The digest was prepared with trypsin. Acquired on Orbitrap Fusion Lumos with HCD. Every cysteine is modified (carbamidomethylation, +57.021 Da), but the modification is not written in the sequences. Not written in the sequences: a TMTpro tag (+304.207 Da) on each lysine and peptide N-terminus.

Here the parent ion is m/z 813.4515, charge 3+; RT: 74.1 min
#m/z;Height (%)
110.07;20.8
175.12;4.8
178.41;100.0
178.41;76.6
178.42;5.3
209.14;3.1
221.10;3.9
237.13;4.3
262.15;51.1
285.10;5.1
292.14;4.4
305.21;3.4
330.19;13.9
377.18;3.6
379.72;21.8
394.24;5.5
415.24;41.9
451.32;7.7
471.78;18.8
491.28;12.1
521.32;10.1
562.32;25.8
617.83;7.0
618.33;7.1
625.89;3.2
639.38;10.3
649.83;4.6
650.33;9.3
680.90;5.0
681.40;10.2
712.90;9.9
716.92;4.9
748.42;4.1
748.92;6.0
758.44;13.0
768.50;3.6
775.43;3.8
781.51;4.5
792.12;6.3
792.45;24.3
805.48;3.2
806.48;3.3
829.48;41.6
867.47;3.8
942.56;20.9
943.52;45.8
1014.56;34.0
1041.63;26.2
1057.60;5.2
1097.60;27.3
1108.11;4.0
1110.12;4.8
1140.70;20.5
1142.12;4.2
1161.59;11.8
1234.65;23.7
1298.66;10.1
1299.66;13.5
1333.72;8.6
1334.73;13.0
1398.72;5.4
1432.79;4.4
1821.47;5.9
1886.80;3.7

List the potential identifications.
ADAPVALVVHM[Oxidation]APASVLVDSR (0.99)

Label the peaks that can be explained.
175.12 → y1+
262.15 → y2+
377.18 → y3+
775.43 → y7+
943.52 → y9+
1014.56 → y10+
1161.59 → y11+
1298.66 → y12+
649.83 → y12++
491.28 → b2+
562.32 → b3+
758.44 → b5+
829.48 → b6+
942.56 → b7+
1041.63 → b8+
1140.70 → b9+
639.38 → b10++
712.90 → b11++
748.42 → b12++
1097.60 → y11-CH4SO+
1234.65 → y12-CH4SO+
617.83 → y12-CH4SO++
1333.72 → y13-CH4SO+
1432.79 → y14-CH4SO+
792.12 → p-CH4SO+++
209.14 → int(VH-CO)
237.13 → int(VH)
285.10 → int(HM[Oxidation])
110.07 → immonium H
305.21 → whole tag
618.33 → y12-CH4SO++ iso1
748.92 → b12++ iso1
1299.66 → y12+ iso1
1334.73 → y13-CH4SO+ iso1